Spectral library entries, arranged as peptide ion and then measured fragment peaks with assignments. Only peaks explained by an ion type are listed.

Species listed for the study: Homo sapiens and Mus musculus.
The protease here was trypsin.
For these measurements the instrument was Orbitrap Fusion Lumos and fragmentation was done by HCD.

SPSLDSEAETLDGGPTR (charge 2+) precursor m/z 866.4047
BEGIN PEAKS
- (157.097 : 0.397) (a_2)
- (175.119 : 0.249) (y_1)
- (185.092 : 0.651) (b_2)
- (254.113 : 0.305) (b_3-H2O)
- (259.140 : 0.449) (y_2-NH3)
- (272.124 : 0.205) (b_3)
- (276.167 : 0.203) (y_2)
- (487.263 : 1.000) (y_5)
- (500.236 : 0.155) (b_5)
- (602.290 : 0.464) (y_6)
- (816.423 : 0.169) (y_8)
- (945.461 : 0.175) (y_9)
- (946.467 : 0.188) (y_9 13C)
- (1016.499 : 0.195) (y_10)
END PEAKS
How sure: confident, 99%

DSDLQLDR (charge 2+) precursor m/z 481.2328
BEGIN PEAKS
- (101.071 : 0.032) (Q immonium)
- (158.092 : 0.076) (y_1-NH3)
- (175.071 : 0.488) (a_2)
- (175.119 : 0.540) (y_1)
- (185.056 : 0.363) (b_2-H2O)
- (201.123 : 0.198) (internal DL-CO)
- (203.066 : 0.241) (b_2)
- (214.155 : 0.055) (internal LQ-CO)
- (229.119 : 0.067) (internal DL)
- (242.150 : 0.091) (internal LQ)
- (273.119 : 0.103) (y_2-NH3)
- (290.146 : 0.210) (y_2)
- (300.083 : 0.485) (b_3-H2O)
- (318.094 : 0.437) (b_3)
- (322.690 : 0.032) (y_5++)
- (357.177 : 0.070) (internal DLQ)
- (386.204 : 0.076) (y_3-NH3)
- (403.182 : 0.054) (a_4)
- (403.230 : 0.663) (y_3)
- (413.167 : 0.032) (b_4-H2O)
- (431.177 : 0.068) (b_4)
- (472.228 : 0.034) (precursor-H2O++)
- (513.279 : 0.149) (y_4-H2O)
- (514.263 : 0.219) (y_4-NH3)
- (531.289 : 1.000) (y_4)
- (644.373 : 0.592) (y_5)
- (741.390 : 0.034) (y_6-H2O)
- (742.377 : 0.050) (y_6-NH3)
- (759.399 : 0.630) (y_6)
END PEAKS
How sure: confident, 99%